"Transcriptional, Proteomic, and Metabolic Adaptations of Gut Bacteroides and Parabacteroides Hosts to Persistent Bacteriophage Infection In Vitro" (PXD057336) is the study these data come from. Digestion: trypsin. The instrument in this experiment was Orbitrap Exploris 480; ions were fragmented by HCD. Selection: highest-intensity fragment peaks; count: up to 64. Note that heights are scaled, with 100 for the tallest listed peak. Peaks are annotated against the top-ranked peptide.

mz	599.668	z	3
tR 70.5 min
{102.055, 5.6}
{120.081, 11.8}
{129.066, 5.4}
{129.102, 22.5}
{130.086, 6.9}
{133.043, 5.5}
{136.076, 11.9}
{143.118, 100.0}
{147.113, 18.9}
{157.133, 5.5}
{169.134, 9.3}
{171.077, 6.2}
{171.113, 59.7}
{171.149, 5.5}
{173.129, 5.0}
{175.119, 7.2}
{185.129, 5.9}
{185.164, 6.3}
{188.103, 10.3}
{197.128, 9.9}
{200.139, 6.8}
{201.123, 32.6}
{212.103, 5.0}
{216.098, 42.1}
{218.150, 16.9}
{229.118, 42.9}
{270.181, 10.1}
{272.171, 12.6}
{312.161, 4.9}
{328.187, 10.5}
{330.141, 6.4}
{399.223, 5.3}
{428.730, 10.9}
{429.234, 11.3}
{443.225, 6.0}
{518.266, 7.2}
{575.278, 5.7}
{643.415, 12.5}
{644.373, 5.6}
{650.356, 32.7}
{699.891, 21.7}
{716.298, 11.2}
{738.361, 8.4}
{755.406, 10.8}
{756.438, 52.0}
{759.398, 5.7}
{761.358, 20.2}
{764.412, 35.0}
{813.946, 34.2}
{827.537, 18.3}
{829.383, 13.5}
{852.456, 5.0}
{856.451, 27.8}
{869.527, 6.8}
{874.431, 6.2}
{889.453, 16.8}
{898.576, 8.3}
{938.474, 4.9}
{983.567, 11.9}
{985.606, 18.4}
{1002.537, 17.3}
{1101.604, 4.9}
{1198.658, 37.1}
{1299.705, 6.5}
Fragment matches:
147.113  y1 +K
218.150  y2 +A
575.278  y6
761.358  y7 +W
889.453  y8 +K
1002.537  y9 +L
1101.604  y10 +V
1198.658  y11 +P
1299.705  y12 +T
650.356  y12^2
699.891  y13^2 +V
764.412  y14^2 +E
813.946  y15^2 +V
171.113  b2 +AV
270.181  b3 +V
399.223  b4 +E
129.102  y1-H2O
130.086  y1-NH3
200.139  y2-H2O
201.123  y2-NH3
443.225  y5-H2O
755.406  y14-H2O^2
143.118  a2
169.134  internal-PV-CO
197.128  internal-PV
229.118  internal-VE
328.187  internal-VVE
429.234  internal-VEVT
102.055  imm E
Candidates:
#1 AVVEVTPVLKWNGGEAK | 0.99
Backbone bonds with an ion: 12 of 16
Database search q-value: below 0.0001
Precursor neutral mass: 1795.982 Da
Order not fixed by the main ion series: A1-V2, N12-E15
Likely co-fragmented peptide: HYQTGELIPDELVQR (3+, m/z 599.98): y1 175.119, y5 644.373, b6 716.298, y6 759.398, b7 829.383, y7 856.451